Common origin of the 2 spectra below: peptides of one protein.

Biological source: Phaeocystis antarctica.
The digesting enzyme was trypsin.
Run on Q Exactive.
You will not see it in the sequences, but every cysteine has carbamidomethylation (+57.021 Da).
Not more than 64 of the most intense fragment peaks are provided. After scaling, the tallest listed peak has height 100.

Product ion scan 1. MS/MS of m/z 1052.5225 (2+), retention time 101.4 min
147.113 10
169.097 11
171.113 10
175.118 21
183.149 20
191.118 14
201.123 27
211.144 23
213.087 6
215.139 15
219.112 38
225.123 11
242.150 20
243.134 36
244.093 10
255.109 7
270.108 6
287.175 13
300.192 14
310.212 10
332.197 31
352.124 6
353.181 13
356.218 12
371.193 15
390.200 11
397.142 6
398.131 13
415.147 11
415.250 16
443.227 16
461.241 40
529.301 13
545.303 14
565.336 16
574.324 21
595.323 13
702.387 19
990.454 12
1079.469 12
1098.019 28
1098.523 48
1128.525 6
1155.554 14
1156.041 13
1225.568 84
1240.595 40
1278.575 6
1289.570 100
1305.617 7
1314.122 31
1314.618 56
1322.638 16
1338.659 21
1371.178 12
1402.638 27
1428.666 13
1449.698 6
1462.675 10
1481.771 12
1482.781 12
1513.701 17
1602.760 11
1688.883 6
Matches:
#1 AFLELQLPSDDM(ox)YTAFVK (prob. 99%)
Marked peaks:
y(1) 147.113
a(2) 191.118
b(2) 219.112
b(3) 332.197
ELQ-H2O internal 353.181
LEL internal 356.218
ELQ internal 371.193
FLE internal 390.200
PSDD internal 415.147
b(4)-H2O 443.227
b(4) 461.241
y(5) 565.336
b(5) 574.324
b(6) 702.387
y(8) 990.454
y(10)-CH4SO 1128.525
y(11)-CH4SO 1225.568
y(11) 1289.570
y(12)-CH4SO 1338.659
y(12) 1402.638
y(13)-NH3 1513.701

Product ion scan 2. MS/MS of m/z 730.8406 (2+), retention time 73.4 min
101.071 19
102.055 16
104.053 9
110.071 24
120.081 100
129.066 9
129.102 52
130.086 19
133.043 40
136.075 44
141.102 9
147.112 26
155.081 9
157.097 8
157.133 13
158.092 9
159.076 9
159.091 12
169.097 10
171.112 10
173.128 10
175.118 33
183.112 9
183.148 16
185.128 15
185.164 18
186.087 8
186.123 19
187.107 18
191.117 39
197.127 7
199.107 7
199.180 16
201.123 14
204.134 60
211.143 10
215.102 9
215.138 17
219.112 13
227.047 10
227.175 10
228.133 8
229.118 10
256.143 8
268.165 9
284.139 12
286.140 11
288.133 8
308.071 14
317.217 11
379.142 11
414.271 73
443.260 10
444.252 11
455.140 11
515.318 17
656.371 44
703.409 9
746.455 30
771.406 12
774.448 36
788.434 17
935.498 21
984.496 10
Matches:
#1 AFCM(ox)FCLTPIGK (prob. 99%)
Marked peaks:
imm M 104.053
imm F 120.081
y(1)-H2O 129.102
y(1)-NH3 130.086
imm C(cam) 133.043
y(1) 147.112
y(2)-H2O 186.123
y(2)-NH3 187.107
a(2) 191.117
y(2) 204.134
b(2) 219.112
PIG internal 268.165
y(3) 317.217
b(3) 379.142
y(4) 414.271
FCM(ox) internal 455.140
y(5) 515.318
y(7)-NH3 771.406
y(7) 788.434
y(8) 935.498

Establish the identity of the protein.
Tr-type G domain-containing protein (PANT1444_LOCUS1157, A0A7S0E0A0).

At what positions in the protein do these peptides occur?
AFLELQLPSDDMYTAFVK (161-178), AFCMFCLTPIGK (270-281).

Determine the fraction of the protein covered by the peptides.
4% of the sequence (30 out of 849 residues).